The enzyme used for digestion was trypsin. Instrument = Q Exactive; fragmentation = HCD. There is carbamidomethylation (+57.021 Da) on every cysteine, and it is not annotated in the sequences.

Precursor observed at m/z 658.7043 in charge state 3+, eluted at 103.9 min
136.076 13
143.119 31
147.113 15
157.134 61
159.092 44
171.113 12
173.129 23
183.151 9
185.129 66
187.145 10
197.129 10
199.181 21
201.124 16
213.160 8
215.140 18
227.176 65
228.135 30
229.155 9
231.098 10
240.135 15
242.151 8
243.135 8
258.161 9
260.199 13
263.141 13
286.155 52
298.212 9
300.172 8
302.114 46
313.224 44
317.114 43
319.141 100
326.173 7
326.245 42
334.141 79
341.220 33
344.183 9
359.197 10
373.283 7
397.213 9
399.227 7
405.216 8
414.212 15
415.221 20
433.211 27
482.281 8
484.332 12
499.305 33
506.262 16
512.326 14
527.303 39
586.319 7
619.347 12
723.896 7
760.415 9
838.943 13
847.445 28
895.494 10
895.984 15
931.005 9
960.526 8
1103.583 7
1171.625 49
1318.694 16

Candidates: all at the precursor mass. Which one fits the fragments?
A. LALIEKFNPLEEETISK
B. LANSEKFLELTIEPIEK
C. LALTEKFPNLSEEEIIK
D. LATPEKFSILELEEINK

It's C: LALTEKFPNLSEEEIIK. Series b and y, matched ions: 6 for A, 4 for B, 16 for C and 4 for D.

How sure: very strong
Peak annotations:
ion	m/z
y(1)+	147.113
y(2)+	260.199
y(3)+	373.283
y(3)++	187.145
y(6)+	760.415
y(7)+	847.445
y(8)+	960.526
y(10)+	1171.625
y(10)++	586.319
y(11)+	1318.694
y(12)++	723.896
y(14)++	838.943
y(15)++	895.494
y(16)++	931.005
b(2)+	185.129
b(3)+	298.212
y(7)-H2O++	415.221
a(2)+	157.134
internal LTE-H2O	326.173
internal LTE	344.183
internal TEK	359.197
internal EKF	405.216
internal TEKF	506.262